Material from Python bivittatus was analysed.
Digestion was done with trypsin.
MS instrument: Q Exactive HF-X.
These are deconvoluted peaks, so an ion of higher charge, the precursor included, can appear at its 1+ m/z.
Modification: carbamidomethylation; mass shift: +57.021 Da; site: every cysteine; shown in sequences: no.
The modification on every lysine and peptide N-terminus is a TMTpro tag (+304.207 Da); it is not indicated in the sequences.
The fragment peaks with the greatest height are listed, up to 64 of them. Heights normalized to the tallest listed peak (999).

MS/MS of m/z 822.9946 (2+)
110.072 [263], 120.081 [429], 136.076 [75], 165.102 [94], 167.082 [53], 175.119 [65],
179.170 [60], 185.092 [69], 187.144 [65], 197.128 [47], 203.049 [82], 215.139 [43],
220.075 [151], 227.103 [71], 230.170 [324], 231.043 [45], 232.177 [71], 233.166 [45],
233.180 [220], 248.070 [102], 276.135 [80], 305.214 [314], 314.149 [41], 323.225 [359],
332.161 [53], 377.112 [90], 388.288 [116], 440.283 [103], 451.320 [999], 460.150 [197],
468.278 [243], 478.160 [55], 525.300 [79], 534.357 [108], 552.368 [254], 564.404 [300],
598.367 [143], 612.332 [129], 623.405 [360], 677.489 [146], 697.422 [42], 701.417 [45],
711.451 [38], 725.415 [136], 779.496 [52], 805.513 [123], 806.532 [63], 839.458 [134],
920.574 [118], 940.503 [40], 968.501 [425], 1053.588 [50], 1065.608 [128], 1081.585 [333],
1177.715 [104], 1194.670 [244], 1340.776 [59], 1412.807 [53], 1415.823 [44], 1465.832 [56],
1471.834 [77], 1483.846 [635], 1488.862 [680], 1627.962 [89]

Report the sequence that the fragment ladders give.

The precursor, m/z 822.9946 with charge state 2+, has neutral mass 1643.975 Da.

The y ladder begins at 19.018 (water plus a proton) and is read from the C-terminus:
y1 451.320: +432.302 = K(+304.21)
y2 564.404: +113.084 = L/I
y3 677.489: +113.085 = L/I
y4 806.532: +129.043 = E
y5 920.574: +114.042 = N
y? 1177.715: +257.141 = maybe R + T; order not shown
What is left from the last y ion to MH+: 467.27 = Y with the terminal +304.21

b ladder from the N-terminus, baseline proton = 1.007:
b1 468.278: +467.271 = Y with the terminal +304.21
b2 525.300: +57.022 = G
b3 612.332: +87.032 = S
b4 725.415: +113.083 = L/I
b5 839.458: +114.043 = N
b6 968.501: +129.043 = E
b7 1081.585: +113.084 = L/I
b8 1194.670: +113.085 = L/I
From the final b ion to the whole peptide (MH+ minus water): 432.30 = K(+304.21)

Sequence matched: YGSLNEIIK (theoretical mass 1643.974 Da). The masses do not tell L from I, so that choice is not read from the ladders.

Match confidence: confident
Marked peaks: {"451.320": "y1", "564.404": "y2", "677.489": "y3", "806.532": "y4", "920.574": "y5", "1177.715": "y8", "468.278": "b1", "525.300": "b2", "612.332": "b3", "725.415": "b4", "839.458": "b5", "968.501": "b6", "1081.585": "b7", "1194.670": "b8", "440.283": "a1", "697.422": "a4", "940.503": "a6", "1053.588": "a7", "136.076": "imm. Y", "305.214": "cleaved tag"}